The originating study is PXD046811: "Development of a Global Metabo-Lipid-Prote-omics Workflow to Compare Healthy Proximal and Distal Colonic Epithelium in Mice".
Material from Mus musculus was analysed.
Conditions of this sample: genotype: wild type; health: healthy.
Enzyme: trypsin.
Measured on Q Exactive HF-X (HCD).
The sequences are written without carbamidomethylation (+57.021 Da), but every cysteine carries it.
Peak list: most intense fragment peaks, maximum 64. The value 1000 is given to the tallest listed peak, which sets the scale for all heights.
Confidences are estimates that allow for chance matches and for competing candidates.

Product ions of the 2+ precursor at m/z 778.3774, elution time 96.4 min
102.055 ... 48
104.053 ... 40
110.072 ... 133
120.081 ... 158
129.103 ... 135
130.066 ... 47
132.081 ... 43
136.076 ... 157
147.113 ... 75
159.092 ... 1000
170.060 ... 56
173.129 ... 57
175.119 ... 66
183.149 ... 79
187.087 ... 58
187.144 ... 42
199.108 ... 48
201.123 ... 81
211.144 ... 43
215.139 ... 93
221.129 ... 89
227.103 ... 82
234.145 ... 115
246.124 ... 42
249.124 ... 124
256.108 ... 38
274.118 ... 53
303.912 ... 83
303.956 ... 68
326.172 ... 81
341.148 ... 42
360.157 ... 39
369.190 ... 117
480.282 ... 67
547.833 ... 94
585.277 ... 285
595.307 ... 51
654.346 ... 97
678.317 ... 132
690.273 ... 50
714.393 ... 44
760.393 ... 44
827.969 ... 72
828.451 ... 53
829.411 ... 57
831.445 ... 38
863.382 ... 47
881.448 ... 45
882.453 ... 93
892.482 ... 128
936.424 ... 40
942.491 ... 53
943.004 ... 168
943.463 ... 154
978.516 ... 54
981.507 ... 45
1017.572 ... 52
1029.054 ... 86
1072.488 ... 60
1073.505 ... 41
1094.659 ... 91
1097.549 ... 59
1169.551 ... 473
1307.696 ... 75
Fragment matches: 159.092 [immonium W], 1169.551 [y10], 585.277 [y10++], 120.081 [immonium F], 943.463 [y8], 129.103 [y1-H2O], 678.317 [y11++], 369.190 [b3-H2O], 234.145 [y2], 227.103 [internal-PE], 201.123 [b2], 147.113 [y1], 480.282 [y4], 1072.488 [y9], 173.129 [a2], 829.411 [y7], 274.118 [internal-SW], 595.307 [y5], 690.273 [internal-PENSFD], 199.108 [internal-PE-CO], 102.055 [immonium E], 341.148 [internal-PEN], 246.124 [internal-SW-CO], 256.108 [internal-SW-H2O]
Proposed peptides:
* ISWPENSFDFVSK, confident
Precursor error: +3.1 ppm; Cleavages seen: 9 of 12; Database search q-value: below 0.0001; Protein: Serine hydrolase-like protein (Serhl, Q9EPB5); Protein positions: 209-221; Taxon: Mus musculus; Neutral mass: 1554.740 Da; Order not fixed by the main ion series: I1-S2, S7-F8, F10-V11